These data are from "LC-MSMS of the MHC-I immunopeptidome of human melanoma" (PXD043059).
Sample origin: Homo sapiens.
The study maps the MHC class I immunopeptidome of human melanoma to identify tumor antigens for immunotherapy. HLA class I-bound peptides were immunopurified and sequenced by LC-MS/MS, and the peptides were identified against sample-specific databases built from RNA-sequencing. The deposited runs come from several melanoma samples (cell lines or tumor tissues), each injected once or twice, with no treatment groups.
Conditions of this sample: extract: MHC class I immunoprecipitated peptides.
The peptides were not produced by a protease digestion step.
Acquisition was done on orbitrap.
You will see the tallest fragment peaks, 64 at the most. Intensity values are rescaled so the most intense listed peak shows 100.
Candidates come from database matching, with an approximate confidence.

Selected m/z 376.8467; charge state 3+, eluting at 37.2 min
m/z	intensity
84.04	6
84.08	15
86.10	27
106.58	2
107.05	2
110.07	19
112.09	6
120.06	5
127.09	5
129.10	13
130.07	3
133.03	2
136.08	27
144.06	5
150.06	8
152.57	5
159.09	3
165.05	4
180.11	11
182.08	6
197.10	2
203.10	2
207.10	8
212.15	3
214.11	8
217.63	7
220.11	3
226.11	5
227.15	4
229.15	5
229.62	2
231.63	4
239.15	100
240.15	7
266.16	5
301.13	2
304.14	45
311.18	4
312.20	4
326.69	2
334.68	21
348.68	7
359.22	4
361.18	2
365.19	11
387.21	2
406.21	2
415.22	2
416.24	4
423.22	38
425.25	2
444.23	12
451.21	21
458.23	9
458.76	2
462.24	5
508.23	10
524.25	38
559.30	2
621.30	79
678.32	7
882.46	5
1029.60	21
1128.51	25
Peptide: RM[Oxidation]FGPGREY
P(correct): 0.99
Alternatives: -
Modified residues: oxidation on M2 | Calculated mass: 1127.5182 Da | Precursor error: +0.1 ppm | Matched intensity: 48% | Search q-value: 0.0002 | Protein's organism: Homo sapiens | Stretches of unproven order: R1-M2, G6-E8
Peaks accounted for: 84.04: Imm-E-18, 112.09: Imm-R-17, 136.08: Imm-Y, 144.06: b2-17^2, 152.57: b2^2, 182.08: y1, 226.11: b3^2, 240.15: b2-64, 304.14: b2, 311.18: internal PGR, 387.21: b3-64, 423.22: a3, 444.23: b4-64, 451.21: b3, 508.23: b4, 524.25: y4, 621.30: y5, 678.32: y6, 1128.51: prec